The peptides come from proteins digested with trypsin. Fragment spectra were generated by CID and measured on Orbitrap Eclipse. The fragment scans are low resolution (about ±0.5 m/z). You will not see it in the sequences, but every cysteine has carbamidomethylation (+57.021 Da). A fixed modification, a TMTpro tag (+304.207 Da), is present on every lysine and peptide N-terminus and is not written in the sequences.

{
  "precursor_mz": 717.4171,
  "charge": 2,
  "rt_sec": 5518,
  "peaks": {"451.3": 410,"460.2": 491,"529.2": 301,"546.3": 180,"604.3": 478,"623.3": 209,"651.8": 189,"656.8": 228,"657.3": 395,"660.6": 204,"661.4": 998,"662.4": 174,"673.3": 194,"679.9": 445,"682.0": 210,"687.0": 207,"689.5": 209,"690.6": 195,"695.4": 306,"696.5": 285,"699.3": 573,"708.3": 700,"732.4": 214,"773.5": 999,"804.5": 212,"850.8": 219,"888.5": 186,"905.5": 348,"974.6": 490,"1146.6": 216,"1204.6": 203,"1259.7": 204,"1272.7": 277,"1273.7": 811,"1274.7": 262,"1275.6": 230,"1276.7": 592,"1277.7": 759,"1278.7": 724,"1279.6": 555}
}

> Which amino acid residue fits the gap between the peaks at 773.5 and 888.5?
The gap comes to 115.0. The residue that fits is aspartate (D), residue mass 115.0.

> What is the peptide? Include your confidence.
GLADAIETALR, probability 99%

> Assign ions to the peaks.
460.2 y4, 546.3 b3, 661.4 b4, 662.4 b4 13C, 708.3 precursor-18^2, 732.4 b5, 773.5 y7, 888.5 y8, 974.6 b7, 1146.6 b9, 1259.7 b10

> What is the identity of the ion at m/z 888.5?
That peak, m/z 888.5, is y8: the last 8 residues (DAIETALR), charge 1+.

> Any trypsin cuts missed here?
Zero.